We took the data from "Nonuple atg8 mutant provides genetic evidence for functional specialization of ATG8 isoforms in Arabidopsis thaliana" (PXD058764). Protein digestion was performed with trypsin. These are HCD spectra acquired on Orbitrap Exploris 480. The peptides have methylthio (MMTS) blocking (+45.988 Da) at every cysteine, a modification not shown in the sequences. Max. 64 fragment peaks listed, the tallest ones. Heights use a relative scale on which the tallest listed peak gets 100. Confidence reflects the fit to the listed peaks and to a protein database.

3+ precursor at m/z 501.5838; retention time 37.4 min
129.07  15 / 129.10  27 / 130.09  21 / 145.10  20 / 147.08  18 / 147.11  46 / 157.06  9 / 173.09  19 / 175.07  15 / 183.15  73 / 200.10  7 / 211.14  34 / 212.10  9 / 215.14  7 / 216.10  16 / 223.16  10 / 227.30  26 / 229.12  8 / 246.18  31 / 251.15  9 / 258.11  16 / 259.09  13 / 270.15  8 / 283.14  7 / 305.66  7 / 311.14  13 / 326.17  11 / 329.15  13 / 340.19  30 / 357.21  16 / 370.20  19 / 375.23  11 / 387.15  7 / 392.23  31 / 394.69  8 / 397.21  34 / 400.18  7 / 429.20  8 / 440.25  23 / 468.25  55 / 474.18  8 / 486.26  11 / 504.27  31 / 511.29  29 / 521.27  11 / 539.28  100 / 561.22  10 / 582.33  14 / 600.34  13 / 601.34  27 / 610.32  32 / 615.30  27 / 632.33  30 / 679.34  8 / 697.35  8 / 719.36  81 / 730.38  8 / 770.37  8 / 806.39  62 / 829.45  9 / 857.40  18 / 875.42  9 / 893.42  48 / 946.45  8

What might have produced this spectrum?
{"PIEGAAASSSQEEVK": "99%"}

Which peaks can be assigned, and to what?
129.07	int. GA
129.10	y1-H2O
130.09	y1-NH3
147.08	int. SS-CO
147.11	y1
157.06	int. SS-H2O
175.07	int. SS
183.15	a2
200.10	int. GAA
211.14	b2
216.10	int. SQ
229.12	int. EV
246.18	y2
258.11	int. QE
259.09	int. EE
329.15	int. EGAA
340.19	b3
357.21	y3-H2O
375.23	y3
387.15	int. QEE
394.69	y7-H2O^2
397.21	b4
440.25	a5
468.25	b5
474.18	int. SQEE
486.26	y4-H2O
504.27	y4
511.29	a6
521.27	b6-H2O
539.28	b6
582.33	a7
610.32	b7
615.30	y5-NH3
632.33	y5
679.34	b8-H2O
697.35	b8
719.36	y6
806.39	y7
875.42	y8-H2O
893.42	y8
946.45	y9-H2O

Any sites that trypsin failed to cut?
No missed cleavages.

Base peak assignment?
m/z 539.28 is b6: the first 6 residues (PIEGAA), charge 1+.